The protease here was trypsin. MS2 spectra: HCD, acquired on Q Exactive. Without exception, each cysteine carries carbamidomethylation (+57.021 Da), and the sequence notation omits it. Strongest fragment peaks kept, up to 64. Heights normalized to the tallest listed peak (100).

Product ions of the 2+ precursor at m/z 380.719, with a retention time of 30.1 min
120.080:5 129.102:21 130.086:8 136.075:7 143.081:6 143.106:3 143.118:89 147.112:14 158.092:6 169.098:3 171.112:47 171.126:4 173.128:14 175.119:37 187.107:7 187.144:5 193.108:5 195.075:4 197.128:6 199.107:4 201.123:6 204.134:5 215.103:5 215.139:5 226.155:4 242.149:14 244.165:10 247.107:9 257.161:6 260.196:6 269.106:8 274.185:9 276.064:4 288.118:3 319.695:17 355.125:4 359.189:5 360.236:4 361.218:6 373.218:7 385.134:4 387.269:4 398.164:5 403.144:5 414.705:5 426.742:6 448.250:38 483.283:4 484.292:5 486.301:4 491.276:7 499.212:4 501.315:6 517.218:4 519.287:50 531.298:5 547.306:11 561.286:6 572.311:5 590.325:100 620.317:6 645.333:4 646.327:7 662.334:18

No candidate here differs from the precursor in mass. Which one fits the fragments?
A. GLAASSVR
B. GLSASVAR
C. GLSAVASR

A
Matched b and y ions stand at 8 for A, 3 for B and 3 for C.

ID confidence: 99%
Marked peaks: 590.325 is y6, 143.118 is a2, 519.287 is y5, 171.112 is b2, 448.250 is y4, 175.119 is y1, 242.149 is b3, 274.185 is y2, 187.107 is int(SV), 361.218 is y3, 143.081 is int(AA), 158.092 is y1-NH3, 257.161 is y2-NH3, 572.311 is y6-H2O, 169.098 is int(SV-H2O)